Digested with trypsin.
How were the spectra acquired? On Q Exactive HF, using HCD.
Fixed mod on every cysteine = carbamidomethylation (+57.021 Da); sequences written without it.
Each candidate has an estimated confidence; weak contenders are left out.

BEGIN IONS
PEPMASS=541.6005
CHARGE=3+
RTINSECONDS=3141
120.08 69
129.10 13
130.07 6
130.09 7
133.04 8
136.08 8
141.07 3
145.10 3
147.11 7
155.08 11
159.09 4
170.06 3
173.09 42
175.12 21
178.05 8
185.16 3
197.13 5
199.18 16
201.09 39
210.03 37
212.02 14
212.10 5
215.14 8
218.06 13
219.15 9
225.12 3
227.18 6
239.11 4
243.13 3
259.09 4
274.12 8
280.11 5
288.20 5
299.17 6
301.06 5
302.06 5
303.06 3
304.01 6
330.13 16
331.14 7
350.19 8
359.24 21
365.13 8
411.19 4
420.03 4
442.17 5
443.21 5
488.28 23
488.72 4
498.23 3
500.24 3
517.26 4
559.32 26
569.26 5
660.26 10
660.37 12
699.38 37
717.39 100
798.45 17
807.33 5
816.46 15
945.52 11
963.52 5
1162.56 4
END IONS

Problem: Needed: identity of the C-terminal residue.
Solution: R = arginine.

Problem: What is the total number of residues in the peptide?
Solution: The peptide is 15 residues long.

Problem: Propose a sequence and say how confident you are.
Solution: AEELGCFVGTAEALR
Confidence: 99%

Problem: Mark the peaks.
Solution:
* 120.08 = imm F
* 133.04 = imm C(cam)
* 173.09 = a2
* 175.12 = y1
* 201.09 = b2
* 215.14 = internal EL-CO
* 218.06 = internal GC
* 225.12 = internal EL-H2O
* 243.13 = internal EL
* 259.09 = internal EE
* 288.20 = y2
* 330.13 = b3
* 331.14 = internal LGC
* 350.19 = y7-H2O^2
* 359.24 = y3
* 365.13 = internal GCF
* 443.21 = b4
* 488.28 = y4
* 500.24 = b5
* 559.32 = y5
* 660.26 = b6
* 660.37 = y6
* 699.38 = y7-H2O
* 717.39 = y7
* 798.45 = y8-H2O
* 807.33 = b7
* 816.46 = y8
* 945.52 = y9-H2O
* 963.52 = y9
* 1162.56 = y11-H2O

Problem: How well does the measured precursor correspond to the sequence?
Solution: m/z calculated: 541.5996. Resulting error: +1.6 ppm.

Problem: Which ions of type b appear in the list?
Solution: b2, b3, b4, b5, b6 and b7.

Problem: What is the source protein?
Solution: Oxytocin-neurophysin 1 (OXT, P01178), residues 60 to 74.

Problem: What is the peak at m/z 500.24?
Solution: m/z 500.24, ion b5, the first 5 residues (AEELG), charge 1+.